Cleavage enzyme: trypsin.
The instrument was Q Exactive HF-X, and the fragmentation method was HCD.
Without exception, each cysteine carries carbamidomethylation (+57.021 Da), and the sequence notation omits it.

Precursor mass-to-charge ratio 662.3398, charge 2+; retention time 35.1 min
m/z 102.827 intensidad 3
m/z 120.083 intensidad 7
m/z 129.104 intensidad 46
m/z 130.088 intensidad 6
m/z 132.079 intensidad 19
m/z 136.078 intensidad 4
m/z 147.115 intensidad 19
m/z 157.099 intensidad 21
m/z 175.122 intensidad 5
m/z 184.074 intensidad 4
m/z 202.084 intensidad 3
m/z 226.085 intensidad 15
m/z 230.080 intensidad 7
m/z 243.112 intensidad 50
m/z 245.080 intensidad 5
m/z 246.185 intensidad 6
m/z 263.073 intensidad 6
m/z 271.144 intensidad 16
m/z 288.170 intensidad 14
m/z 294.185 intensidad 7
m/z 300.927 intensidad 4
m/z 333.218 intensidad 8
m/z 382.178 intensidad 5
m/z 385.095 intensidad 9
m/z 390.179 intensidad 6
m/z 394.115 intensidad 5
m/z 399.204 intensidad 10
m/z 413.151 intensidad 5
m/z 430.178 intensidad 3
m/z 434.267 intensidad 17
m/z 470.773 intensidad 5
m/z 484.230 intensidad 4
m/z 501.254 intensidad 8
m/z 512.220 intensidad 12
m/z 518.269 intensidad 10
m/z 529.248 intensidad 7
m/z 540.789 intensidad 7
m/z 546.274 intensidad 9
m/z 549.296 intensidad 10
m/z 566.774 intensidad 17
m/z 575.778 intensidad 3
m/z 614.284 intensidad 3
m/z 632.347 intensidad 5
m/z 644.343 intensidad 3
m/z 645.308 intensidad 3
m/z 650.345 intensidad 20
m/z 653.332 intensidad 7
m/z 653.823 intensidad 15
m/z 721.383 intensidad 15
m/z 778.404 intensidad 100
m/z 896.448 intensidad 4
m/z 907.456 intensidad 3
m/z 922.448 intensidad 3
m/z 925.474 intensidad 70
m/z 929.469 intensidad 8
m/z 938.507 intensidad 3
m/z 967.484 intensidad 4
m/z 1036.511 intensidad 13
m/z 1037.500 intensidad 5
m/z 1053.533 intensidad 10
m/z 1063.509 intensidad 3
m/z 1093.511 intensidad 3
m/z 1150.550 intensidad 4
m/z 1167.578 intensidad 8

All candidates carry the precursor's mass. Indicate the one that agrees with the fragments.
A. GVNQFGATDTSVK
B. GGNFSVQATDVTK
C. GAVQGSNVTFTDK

A.

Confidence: very high
Peaks accounted for:
147.115,y1
246.185,y2
333.218,y3
434.267,y4
549.296,y5
650.345,y6
721.383,y7
778.404,y8
925.474,y9
1053.533,y10
1167.578,y11
157.099,b2
271.144,b3
399.204,b4
546.274,b5
130.088,y1-17
907.456,y9-18
1036.511,y10-17
518.269,y10-18^2+
1150.550,y11-17
575.778,y11-17^2+
382.178,b4-17
529.248,b5-17
129.104,a2
653.332,p-18^2+
653.823,p-17^2+
243.112,internal NQ
120.083,imm. F